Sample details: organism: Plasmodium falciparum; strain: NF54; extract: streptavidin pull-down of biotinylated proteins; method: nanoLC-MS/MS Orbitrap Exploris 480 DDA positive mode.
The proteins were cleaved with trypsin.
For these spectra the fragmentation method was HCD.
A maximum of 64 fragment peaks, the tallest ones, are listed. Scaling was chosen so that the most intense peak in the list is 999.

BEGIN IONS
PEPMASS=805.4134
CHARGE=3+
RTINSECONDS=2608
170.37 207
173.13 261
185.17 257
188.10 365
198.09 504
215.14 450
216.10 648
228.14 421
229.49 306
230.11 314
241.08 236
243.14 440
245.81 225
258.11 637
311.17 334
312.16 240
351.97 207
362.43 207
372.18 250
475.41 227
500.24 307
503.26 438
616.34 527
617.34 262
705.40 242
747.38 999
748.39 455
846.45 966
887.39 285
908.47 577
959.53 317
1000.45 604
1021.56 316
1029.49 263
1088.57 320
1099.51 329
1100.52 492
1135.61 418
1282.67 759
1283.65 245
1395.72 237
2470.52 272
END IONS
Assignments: 503.26: y4 | 616.34: y5 | 747.38: y6 | 846.45: y7 | 959.53: y8 | 1088.57: y9 | 243.14: b2 | 372.18: b3 | 500.24: b4 | 1000.45: b8 | 1099.51: b9 | 215.14: a2
Top candidate: IEEQIEEEVVQEIVMINNQK
Est. probability: 0.99
Modified residues: none; Formula: C103H172N26O38S; Bond coverage: 11 of 19; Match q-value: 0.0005; Order not shown by the fragments: I1-E2, I5-E8, V10-Q11, N17-K20